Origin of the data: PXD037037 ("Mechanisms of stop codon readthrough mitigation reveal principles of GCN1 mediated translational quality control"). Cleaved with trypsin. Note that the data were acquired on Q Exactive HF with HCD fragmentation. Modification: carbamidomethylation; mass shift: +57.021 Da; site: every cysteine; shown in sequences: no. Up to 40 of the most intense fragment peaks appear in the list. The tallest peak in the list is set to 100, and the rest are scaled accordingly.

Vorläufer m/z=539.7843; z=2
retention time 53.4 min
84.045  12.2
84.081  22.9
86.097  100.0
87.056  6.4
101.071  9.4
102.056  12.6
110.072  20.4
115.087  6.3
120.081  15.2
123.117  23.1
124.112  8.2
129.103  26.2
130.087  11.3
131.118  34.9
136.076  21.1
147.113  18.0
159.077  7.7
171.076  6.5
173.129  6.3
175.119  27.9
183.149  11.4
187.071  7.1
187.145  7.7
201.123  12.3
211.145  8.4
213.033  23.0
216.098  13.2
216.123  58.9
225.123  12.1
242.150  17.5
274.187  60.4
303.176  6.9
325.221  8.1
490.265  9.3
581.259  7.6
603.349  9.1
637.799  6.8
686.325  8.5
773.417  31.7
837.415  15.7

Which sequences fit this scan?
LQSM(ox)LTDVR [almost certain]

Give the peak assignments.
immonium Q-NH3: 84.05
immonium L/I: 86.10
immonium Q: 101.07
y1: 175.12
b2-NH3: 225.12
b2: 242.15
y2: 274.19
y4: 490.27
y5: 603.35
y7-CH4SO: 773.42
y7: 837.42

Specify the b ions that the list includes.
b2.

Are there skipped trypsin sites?
Missed sites: 0.

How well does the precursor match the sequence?
Calculated m/z: 539.7817; error: +4.8 ppm.